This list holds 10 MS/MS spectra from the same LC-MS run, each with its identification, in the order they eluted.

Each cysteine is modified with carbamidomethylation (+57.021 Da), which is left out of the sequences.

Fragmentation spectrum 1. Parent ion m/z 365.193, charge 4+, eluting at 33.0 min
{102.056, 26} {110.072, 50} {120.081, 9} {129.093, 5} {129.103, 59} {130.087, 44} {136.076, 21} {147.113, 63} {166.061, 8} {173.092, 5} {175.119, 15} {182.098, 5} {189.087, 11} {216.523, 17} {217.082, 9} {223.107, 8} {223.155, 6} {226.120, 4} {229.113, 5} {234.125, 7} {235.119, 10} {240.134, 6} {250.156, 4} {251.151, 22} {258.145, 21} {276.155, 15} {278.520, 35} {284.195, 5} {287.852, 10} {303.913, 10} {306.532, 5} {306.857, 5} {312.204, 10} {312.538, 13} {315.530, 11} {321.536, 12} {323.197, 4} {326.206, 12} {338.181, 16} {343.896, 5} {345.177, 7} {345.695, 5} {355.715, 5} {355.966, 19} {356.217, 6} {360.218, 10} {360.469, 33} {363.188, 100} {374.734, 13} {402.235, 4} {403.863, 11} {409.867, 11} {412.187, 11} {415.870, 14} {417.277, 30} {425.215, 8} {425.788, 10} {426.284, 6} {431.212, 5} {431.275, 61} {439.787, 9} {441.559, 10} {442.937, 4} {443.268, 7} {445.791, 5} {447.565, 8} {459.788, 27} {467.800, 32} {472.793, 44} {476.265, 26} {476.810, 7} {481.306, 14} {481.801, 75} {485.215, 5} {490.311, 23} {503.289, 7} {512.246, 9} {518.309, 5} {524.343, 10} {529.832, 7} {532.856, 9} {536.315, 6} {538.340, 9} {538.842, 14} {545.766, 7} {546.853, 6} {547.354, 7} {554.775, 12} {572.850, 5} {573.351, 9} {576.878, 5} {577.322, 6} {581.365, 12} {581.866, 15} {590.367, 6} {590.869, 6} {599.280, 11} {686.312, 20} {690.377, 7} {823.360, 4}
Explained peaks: 175.119 = y1; 338.181 = y2; 425.215 = y3; 512.246 = y4; 599.280 = y5; 686.312 = y6; 823.360 = y7; 412.187 = y7++; 554.775 = y10++; 415.870 = y11+++; 545.766 = y10-H2O++; 110.072 = immonium H; 136.076 = immonium Y
Candidates: {"VLHTALHSSSSYR": "probable"}
Bonds covered: 9 of 12; Residues the ladder does not order: V1-L2, T4-L6

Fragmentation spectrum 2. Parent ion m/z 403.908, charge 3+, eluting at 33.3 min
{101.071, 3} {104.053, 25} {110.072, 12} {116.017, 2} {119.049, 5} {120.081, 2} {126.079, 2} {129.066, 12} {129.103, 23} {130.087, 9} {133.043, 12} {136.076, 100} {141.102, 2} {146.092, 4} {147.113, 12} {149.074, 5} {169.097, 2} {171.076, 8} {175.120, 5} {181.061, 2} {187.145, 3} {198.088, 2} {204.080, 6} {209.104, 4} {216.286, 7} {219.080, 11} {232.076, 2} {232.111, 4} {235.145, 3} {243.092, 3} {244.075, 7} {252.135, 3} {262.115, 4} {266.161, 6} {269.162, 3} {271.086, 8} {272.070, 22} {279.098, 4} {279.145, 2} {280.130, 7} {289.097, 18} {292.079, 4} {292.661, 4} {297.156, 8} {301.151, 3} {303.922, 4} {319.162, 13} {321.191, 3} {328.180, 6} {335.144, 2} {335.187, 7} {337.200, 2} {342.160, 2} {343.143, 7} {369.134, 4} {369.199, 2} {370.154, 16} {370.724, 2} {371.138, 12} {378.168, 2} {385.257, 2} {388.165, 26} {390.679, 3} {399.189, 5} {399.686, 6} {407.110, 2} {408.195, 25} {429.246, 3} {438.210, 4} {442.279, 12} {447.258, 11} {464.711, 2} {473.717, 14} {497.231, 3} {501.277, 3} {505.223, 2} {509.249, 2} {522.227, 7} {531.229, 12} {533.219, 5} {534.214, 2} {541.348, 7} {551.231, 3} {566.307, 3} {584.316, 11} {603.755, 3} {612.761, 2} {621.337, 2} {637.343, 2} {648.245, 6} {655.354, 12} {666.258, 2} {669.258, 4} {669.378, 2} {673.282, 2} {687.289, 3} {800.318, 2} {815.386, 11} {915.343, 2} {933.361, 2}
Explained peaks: 175.120 = y1; 385.257 = y3; 442.279 = y4; 541.348 = y5; 501.277 = b4; 335.187 = b6++
Candidates: {"RKSEPAVGPLR": "probable"}
Bonds covered: 5 of 10; Residues the ladder does not order: R1-E4, P5-A6, P9-L10
Likely also present: QCVYDMCAHKGDK/4 at m/z 403.67, with 147.113 = y1; 289.097 = b2; 319.162 = y3; 388.165 = b3; 447.258 = y4; 551.231 = b4; 584.316 = y5; 655.354 = y6; 666.258 = b5; 815.386 = y7

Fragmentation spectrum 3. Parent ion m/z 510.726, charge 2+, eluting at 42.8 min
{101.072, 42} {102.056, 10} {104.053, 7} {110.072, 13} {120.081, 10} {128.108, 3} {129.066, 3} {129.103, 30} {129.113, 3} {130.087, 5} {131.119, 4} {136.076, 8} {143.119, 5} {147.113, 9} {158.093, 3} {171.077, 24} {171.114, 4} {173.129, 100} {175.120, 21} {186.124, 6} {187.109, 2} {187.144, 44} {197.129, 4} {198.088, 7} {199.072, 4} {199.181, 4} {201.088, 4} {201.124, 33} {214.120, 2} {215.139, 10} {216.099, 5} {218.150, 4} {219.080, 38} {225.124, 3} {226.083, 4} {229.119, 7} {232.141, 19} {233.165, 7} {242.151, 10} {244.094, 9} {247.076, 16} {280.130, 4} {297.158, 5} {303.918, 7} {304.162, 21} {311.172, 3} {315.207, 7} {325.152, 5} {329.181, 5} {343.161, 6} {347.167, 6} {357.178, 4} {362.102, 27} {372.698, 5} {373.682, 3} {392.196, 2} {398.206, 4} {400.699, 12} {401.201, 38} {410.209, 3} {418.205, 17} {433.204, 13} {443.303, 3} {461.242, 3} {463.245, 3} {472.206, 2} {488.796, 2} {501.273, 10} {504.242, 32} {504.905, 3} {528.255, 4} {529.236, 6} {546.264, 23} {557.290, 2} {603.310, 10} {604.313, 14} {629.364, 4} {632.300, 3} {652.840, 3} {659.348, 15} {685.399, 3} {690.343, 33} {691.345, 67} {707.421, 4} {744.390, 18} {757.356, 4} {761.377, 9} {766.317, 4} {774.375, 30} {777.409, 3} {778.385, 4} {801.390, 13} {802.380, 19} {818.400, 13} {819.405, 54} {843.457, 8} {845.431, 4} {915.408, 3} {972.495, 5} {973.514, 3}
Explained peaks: 175.120 = y1; 232.141 = y2; 347.167 = y3; 418.205 = y4; 546.264 = y5; 659.348 = y6; 774.375 = y7; 247.076 = b2; 362.102 = b3; 158.093 = y1-NH3; 528.255 = y5-H2O; 529.236 = y5-NH3; 757.356 = y7-NH3; 219.080 = a2; 101.072 = immonium Q; 104.053 = immonium M; 129.113 = immonium R
Candidates: {"DMDLQADGR": "secure"}
Bonds covered: 7 of 8; Residues the ladder does not order: D1-M2
Likely also present: SLQSVAEER/2 at m/z 509.76, with 201.124 = b2; 304.162 = y2; 329.181 = b3; 433.204 = y3; 504.242 = y4; 603.310 = y5; 690.343 = y6; 818.400 = y7

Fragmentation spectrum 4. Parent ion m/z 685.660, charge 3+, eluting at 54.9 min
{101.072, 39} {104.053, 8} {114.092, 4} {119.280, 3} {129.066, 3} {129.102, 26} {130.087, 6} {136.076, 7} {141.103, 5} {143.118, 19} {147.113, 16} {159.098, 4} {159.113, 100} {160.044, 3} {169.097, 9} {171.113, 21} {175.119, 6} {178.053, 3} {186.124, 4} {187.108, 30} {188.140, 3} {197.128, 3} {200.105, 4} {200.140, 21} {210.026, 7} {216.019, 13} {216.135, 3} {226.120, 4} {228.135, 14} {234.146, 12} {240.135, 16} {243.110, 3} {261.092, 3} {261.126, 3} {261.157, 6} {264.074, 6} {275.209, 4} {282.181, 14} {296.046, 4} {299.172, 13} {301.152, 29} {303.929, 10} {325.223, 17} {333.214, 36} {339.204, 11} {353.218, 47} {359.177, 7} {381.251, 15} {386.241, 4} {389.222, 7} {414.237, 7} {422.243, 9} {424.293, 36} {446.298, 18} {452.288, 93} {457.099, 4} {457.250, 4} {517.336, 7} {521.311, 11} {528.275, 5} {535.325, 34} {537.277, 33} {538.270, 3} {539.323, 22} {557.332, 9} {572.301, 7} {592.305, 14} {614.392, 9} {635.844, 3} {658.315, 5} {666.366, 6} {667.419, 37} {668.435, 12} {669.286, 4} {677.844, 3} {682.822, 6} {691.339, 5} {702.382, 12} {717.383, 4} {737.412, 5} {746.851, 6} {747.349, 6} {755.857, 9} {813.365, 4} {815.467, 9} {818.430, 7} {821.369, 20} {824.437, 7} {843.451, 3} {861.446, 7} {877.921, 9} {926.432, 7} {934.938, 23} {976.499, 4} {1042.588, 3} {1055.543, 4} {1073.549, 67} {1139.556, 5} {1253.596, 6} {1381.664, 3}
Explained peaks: 147.113 = y1; 275.209 = y2; 535.325 = y4; 666.366 = y5; 737.412 = y6; 824.437 = y7; 1139.556 = y10; 1253.596 = y11; 1381.664 = y12; 691.339 = y12++; 755.857 = y13++; 821.369 = y14++; 877.921 = y15++; 934.938 = y16++; 187.108 = b2; 301.152 = b3; 414.237 = b4; 129.102 = y1-H2O; 130.087 = y1-NH3; 682.822 = y12-NH3++; 746.851 = y13-H2O++; 747.349 = y13-NH3++; 926.432 = y16-NH3++; 169.097 = b2-H2O; 159.113 = a2; 386.241 = a4; 359.177 = int NLM; 389.222 = int PYK; 101.072 = immonium Q; 104.053 = immonium M; 136.076 = immonium Y
Candidates: {"SVNLMEQNSNNSAMPYKK": "secure"}
Bonds covered: 13 of 17; Residues the ladder does not order: S1-V2, S9-N11, P15-Y16
Likely also present: GLQPGTTDQDLVK/2 at m/z 686.36, with 171.113 = b2; 299.172 = b3; 717.383 = y6; 818.430 = y7; 976.499 = y9; 1073.549 = y10

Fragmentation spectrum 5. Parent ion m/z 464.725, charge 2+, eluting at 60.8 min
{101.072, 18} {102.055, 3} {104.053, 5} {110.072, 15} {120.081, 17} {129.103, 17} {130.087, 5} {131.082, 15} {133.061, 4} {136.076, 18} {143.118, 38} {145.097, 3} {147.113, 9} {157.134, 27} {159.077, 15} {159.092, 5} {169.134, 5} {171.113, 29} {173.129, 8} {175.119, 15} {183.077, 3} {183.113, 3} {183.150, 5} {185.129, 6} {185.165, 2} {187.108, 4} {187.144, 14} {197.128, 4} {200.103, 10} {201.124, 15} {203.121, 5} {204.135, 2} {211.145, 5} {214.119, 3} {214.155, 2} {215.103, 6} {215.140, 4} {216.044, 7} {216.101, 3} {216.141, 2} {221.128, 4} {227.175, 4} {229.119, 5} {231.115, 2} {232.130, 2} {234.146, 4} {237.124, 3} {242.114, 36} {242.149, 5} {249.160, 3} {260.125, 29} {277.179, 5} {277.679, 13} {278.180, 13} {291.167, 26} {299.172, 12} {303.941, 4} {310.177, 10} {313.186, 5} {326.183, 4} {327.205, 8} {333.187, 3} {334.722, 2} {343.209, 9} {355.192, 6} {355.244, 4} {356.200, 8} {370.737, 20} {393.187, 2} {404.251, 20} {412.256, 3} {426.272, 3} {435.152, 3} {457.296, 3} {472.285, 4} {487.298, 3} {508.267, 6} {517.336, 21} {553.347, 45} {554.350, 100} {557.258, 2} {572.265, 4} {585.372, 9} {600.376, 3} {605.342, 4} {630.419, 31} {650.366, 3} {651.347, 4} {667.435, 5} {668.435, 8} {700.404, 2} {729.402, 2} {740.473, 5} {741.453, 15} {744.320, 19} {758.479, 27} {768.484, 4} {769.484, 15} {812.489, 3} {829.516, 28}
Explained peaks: 147.113 = y1; 310.177 = y2; 572.265 = y4; 744.320 = y6; 185.129 = b2; 242.149 = b3; 129.103 = y1-H2O; 130.087 = y1-NH3; 157.134 = a2; 214.155 = a3; 120.081 = immonium F; 136.076 = immonium Y
Candidates: {"ALGDFDYK": "probable"}
Bonds covered: 5 of 7; Residues the ladder does not order: A1-L2, F5-D6
Likely also present: VAQLLIGSK/2 at m/z 464.80, with 171.113 = b2; 234.146 = y2; 291.167 = y3; 299.172 = b3; 404.251 = y4; 412.256 = b4; 517.336 = y5; 630.419 = y6; 758.479 = y7; 829.516 = y8

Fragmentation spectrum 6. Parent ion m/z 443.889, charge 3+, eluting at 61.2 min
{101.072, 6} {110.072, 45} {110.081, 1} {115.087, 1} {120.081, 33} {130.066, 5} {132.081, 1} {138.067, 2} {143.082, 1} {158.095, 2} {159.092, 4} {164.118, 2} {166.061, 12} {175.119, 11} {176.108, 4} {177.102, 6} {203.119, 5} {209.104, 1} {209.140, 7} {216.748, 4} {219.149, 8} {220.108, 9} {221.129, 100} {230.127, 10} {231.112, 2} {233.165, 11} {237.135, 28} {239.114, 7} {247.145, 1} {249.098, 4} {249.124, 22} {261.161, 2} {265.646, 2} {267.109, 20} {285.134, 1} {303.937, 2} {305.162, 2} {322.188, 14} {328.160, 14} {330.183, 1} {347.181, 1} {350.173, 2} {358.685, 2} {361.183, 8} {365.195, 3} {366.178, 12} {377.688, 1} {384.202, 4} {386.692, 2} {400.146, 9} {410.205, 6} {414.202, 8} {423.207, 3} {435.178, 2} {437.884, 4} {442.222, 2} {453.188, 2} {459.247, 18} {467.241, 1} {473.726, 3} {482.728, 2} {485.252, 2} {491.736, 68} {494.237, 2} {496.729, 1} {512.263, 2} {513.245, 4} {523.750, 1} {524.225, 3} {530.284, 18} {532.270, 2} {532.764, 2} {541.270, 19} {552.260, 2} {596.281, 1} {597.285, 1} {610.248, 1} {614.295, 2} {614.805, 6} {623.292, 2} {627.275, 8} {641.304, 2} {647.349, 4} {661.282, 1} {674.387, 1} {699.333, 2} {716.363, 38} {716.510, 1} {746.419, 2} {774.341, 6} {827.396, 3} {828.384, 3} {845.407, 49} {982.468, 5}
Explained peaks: 175.119 = y1; 322.188 = y2; 459.247 = y3; 230.127 = y3++; 530.284 = y4; 265.646 = y4++; 716.363 = y5; 358.685 = y5++; 845.407 = y6; 423.207 = y6++; 982.468 = y7; 491.736 = y7++; 328.160 = y7+++; 541.270 = y8++; 361.183 = y8+++; 614.805 = y9++; 410.205 = y9+++; 249.124 = b2; 485.252 = b4; 614.295 = b5; 305.162 = y2-NH3; 442.222 = y3-NH3; 699.333 = y5-NH3; 350.173 = y5-NH3++; 827.396 = y6-H2O; 828.384 = y6-NH3; 414.202 = y6-H2O++; 482.728 = y7-H2O++; 532.270 = y8-H2O++; 231.112 = b2-H2O; 330.183 = b3-H2O; 467.241 = b4-H2O; 596.281 = b5-H2O; 221.129 = a2; 437.884 = prec-H2O+++; 209.104 = int AH; 209.140 = int VH-CO; 219.149 = int FV-CO; 237.135 = int VH; 239.114 = int HE-CO; 247.145 = int FV; 249.098 = int HE-H2O; 267.109 = int HE; 285.134 = int HF; 366.178 = int VHE; 384.202 = int FVH; 435.178 = int HEW-H2O; 453.188 = int HEW; 513.245 = int FVHE; 524.225 = int HEWA; 552.260 = int VHEW; 110.072 = immonium H; 120.081 = immonium F; 159.092 = immonium W
Candidates: {"TFVHEWAHFR": "secure"}
Bonds covered: 9 of 9; Residues the ladder does not order: none

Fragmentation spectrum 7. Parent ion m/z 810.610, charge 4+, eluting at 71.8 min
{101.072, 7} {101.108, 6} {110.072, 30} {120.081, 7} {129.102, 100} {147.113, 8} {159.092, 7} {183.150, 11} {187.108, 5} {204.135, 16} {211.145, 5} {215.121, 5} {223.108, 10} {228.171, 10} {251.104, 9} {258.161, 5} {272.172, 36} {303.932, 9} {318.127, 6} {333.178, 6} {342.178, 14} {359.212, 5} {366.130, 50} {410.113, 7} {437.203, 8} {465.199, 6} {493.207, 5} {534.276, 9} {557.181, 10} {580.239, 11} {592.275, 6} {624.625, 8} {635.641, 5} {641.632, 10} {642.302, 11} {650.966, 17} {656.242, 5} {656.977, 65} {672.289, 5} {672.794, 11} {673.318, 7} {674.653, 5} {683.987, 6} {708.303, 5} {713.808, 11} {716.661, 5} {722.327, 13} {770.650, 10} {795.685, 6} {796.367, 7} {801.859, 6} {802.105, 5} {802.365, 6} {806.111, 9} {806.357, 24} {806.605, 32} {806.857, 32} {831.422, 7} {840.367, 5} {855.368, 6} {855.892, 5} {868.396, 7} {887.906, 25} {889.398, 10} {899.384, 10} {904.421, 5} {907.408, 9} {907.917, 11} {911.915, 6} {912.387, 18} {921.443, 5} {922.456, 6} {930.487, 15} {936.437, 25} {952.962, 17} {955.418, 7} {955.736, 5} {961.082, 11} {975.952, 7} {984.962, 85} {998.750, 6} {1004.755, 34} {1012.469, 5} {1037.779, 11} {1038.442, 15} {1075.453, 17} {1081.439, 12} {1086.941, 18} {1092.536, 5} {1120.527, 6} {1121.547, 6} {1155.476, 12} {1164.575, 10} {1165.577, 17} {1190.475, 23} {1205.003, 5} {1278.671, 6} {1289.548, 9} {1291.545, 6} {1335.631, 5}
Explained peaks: 147.113 = y1; 204.135 = y2; 333.178 = y3; 493.207 = y4; 580.239 = y5; 708.303 = y6; 855.368 = y7; 912.387 = y8; 1075.453 = y9; 1190.475 = y10; 1289.548 = y11; 713.808 = y12++; 1086.941 = y18++; 1155.476 = y19++; 770.650 = y19+++; 1205.003 = y20++; 961.082 = y24+++; 1004.755 = y25+++; 1037.779 = y26+++; 228.171 = b2; 359.212 = b3; 831.422 = b7; 930.487 = b8; 534.276 = b9++; 907.408 = b15++; 650.966 = b16+++; 683.987 = b17+++; 722.327 = b18+++; 795.685 = b20+++; 129.102 = y1-H2O; 187.108 = y2-NH3; 211.145 = b2-NH3; 101.108 = a1; 806.111 = prec-H2O++++; 806.357 = prec-NH3++++; 101.072 = immonium Q; 110.072 = immonium H; 120.081 = immonium F; 159.092 = immonium W; 806.605 = prec-NH3++++ isotope; 806.857 = prec-NH3++++ 2nd isotope; 907.917 = b15++ isotope
Candidates: {"KVMWNTAVHSEFMHDHVDYGFQSCEGK": "secure"}
Bonds covered: 18 of 26; Residues the ladder does not order: W4-A7, S10-D15

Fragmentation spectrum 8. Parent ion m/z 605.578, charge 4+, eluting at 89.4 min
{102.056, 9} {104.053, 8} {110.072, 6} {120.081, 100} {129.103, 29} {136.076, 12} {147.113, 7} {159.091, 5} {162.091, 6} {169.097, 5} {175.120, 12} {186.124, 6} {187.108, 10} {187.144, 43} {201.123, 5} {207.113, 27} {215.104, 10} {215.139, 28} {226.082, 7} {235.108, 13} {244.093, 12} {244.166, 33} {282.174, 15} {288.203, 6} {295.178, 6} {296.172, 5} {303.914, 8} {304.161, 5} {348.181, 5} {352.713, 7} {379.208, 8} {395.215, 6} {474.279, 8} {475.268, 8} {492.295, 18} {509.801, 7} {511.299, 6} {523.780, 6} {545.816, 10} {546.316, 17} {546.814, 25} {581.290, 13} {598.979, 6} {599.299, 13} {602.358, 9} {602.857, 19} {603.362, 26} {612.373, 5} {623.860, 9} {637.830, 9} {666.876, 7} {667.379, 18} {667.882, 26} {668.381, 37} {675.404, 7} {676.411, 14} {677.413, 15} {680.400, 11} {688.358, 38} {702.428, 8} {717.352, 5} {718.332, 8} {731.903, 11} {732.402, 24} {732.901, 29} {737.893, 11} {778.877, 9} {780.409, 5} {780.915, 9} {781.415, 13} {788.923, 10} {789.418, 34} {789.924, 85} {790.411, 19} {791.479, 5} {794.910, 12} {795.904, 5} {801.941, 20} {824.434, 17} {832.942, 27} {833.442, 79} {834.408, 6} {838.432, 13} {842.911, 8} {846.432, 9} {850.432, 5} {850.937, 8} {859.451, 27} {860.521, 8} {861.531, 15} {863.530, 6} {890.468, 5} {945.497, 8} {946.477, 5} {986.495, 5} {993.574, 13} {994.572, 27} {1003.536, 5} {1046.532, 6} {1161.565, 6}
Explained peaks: 175.120 = y1; 288.203 = y2; 718.332 = y6; 846.432 = y7; 1046.532 = y9; 523.780 = y9++; 1161.565 = y10; 581.290 = y10++; 637.830 = y11++; 688.358 = y12++; 737.893 = y13++; 794.910 = y14++; 379.208 = b3; 492.295 = b4; 295.178 = b5++; 702.428 = b6; 945.497 = b8; 850.432 = y15-H2O++; 850.937 = y15-NH3++; 474.279 = b4-H2O; 475.268 = b4-NH3; 102.056 = immonium E; 110.072 = immonium H
Candidates: {"QHIIPLENVTIDSIKDEGELR": "probable"}
Bonds covered: 14 of 20; Residues the ladder does not order: Q1-I3, S13-I14, D16-E19

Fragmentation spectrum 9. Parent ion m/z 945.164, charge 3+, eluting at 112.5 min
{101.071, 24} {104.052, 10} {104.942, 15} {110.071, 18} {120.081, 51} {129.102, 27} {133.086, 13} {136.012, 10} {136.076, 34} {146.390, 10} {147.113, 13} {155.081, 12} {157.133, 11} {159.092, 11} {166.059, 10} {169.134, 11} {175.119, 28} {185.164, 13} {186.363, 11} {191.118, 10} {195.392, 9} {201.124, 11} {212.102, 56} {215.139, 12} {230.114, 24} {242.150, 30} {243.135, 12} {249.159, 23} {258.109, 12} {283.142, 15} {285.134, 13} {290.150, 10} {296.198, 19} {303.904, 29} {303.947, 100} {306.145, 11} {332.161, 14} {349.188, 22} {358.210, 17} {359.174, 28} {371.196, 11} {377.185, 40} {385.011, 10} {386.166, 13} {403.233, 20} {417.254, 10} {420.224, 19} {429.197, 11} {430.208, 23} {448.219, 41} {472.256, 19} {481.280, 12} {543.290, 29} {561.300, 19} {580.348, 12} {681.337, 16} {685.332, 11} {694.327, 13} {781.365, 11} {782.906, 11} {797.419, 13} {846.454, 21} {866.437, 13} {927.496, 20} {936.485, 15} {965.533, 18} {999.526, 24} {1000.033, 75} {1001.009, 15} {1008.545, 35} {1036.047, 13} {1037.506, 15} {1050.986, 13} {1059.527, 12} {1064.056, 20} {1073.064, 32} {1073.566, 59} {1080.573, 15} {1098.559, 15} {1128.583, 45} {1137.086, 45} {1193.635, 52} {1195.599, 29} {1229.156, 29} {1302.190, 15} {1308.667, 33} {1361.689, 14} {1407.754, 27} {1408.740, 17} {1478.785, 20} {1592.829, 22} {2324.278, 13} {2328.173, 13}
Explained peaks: 175.119 = y1; 965.533 = y8; 1080.573 = y9; 1195.599 = y10; 1407.754 = y12; 1478.785 = y13; 1592.829 = y14; 846.454 = y15++; 1008.545 = y18++; 1073.064 = y19++; 1137.086 = y20++; 1193.635 = y21++; 1229.156 = y22++; 230.114 = b3; 377.185 = b4; 448.219 = b5; 561.300 = b6; 420.224 = y3-NH3; 1000.033 = y18-NH3++; 1064.056 = y19-H2O++; 1128.583 = y20-NH3++; 212.102 = b3-H2O; 359.174 = b4-H2O; 430.208 = b5-H2O; 543.290 = b6-H2O; 1408.740 = b14-H2O; 349.188 = a4; 242.150 = int LQ; 258.109 = int QE; 290.150 = int AFA; 296.198 = int PVV; 306.145 = int SAF; 371.196 = int LQE; 386.166 = int QEQ; 403.233 = int AFAL; 481.280 = int PVVNA; 580.348 = int PVVNAV; 101.071 = immonium Q; 120.081 = immonium F; 136.076 = immonium Y; 1073.566 = y19++ isotope
Candidates: {"ASAFALQEQPVVNAVIDDATKEVVYR": "secure"}
Bonds covered: 14 of 25; Residues the ladder does not order: A1-A3, Q9-V11, V15-I16, A19-Y25

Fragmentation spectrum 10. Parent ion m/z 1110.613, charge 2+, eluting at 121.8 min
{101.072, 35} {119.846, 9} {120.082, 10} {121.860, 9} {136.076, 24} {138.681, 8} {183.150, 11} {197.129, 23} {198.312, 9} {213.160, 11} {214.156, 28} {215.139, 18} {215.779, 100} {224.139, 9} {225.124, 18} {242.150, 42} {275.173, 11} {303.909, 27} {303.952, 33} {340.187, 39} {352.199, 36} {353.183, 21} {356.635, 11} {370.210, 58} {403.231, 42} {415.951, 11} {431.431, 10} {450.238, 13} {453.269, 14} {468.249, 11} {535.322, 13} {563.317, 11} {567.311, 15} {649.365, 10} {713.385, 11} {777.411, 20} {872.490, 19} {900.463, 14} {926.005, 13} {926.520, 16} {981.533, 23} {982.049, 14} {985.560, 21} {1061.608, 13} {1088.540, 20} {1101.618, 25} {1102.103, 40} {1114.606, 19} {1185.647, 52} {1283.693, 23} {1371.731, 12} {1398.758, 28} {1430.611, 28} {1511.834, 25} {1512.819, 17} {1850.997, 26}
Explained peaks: 403.231 = y4; 872.490 = y8; 985.560 = y9; 1114.606 = y10; 1185.647 = y11; 1398.758 = y13; 1511.834 = y14; 1850.997 = y17; 926.005 = y17++; 242.150 = b2; 370.210 = b3; 981.533 = y18-NH3++; 224.139 = b2-H2O; 225.124 = b2-NH3; 352.199 = b3-H2O; 353.183 = b3-NH3; 450.238 = b4-NH3; 563.317 = b5-NH3; 101.072 = a1; 214.156 = a2; 1101.618 = prec-H2O++; 1102.103 = prec-NH3++; 340.187 = int PLE; 453.269 = int PLEL; 468.249 = int QPLE; 567.311 = int PLELN
Candidates: {"QIQPLELNVAELQDLLGQAK": "probable"}
Bonds covered: 9 of 19; Residues the ladder does not order: Q1-I2, P4-E6, N8-V9, Q13-L16, G17-K20

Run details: Organism(s): Mus musculus. MTBE/MeOH/NH4Cl extraction; protein pellet lysed in urea, reduced, alkylated, trypsin digested, C18 desalted; nanoLC Q Exactive HF-X, DDA, positive mode. Recorded for this sample: genotype: wild type; health: healthy. The protease here was trypsin. The mass spectrometer used was Q Exactive HF-X, with HCD as the fragmentation method.